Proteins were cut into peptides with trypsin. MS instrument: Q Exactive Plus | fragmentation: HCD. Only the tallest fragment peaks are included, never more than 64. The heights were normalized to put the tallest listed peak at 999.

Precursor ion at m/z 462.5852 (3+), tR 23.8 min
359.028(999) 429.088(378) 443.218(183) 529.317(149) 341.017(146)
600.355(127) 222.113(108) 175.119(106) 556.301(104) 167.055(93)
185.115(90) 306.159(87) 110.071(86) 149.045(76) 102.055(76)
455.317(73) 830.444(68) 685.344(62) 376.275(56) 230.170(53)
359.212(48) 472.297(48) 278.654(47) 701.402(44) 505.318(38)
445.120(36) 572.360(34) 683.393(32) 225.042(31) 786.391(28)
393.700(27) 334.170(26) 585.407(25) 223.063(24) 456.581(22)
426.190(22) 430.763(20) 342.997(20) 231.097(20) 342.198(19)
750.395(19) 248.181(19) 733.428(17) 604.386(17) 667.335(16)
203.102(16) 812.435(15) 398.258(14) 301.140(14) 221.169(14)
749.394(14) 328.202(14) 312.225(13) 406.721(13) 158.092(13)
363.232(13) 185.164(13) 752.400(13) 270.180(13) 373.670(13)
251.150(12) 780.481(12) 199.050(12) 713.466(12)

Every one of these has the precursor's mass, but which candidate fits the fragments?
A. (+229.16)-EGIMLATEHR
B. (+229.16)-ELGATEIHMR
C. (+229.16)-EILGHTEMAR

The peptide is (+229.16)-ELGATEIHMR (B).

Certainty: near certain, 99%
Annotated peaks:
102.06,imm E
110.07,imm H
158.09,y1-NH3
175.12,y1
222.11,y3++
230.17,cleaved tag
278.65,y4++
306.16,y2
334.17,y5-H2O++
359.21,b1
393.70,y6++
426.19,y3-NH3
443.22,y3
456.58,precursor-H2O+++
472.30,b2
529.32,b3
556.30,y4
572.36,a4
600.36,b4
667.34,y5-H2O
683.39,b5-H2O
685.34,y5
701.40,b5
786.39,y6
812.44,b6-H2O
830.44,b6